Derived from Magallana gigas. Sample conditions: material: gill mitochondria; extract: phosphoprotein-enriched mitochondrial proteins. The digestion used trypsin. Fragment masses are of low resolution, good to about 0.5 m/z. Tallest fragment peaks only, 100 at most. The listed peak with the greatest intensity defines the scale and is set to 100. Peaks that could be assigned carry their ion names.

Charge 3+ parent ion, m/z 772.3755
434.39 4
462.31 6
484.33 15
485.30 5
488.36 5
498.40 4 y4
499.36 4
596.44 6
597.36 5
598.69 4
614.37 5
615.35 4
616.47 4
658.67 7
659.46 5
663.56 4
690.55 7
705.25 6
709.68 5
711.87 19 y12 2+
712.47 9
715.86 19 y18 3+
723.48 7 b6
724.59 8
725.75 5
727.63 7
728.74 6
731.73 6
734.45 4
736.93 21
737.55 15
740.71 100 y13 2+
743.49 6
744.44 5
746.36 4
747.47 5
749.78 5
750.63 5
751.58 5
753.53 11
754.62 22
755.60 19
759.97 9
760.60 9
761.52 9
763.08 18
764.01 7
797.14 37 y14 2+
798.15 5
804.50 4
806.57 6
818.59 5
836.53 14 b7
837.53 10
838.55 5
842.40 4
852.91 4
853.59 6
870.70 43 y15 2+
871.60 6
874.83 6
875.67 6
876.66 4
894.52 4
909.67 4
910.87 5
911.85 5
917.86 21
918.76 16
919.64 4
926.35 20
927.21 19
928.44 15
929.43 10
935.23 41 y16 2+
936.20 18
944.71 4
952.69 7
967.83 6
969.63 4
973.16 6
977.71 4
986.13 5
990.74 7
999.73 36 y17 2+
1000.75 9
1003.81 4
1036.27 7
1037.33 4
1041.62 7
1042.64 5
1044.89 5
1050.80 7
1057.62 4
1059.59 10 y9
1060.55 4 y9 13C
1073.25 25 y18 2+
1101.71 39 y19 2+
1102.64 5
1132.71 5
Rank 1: LGFEEFLGPEHDGYIITSYK, 0.99
Precursor mass error: -4.8 ppm; Share of listed intensity explained: 38%; Bonds covered: 10 of 19; Measured neutral mass: 2314.105 Da; Order not shown by the fragments: P9-H11, D12-I16, T17-K20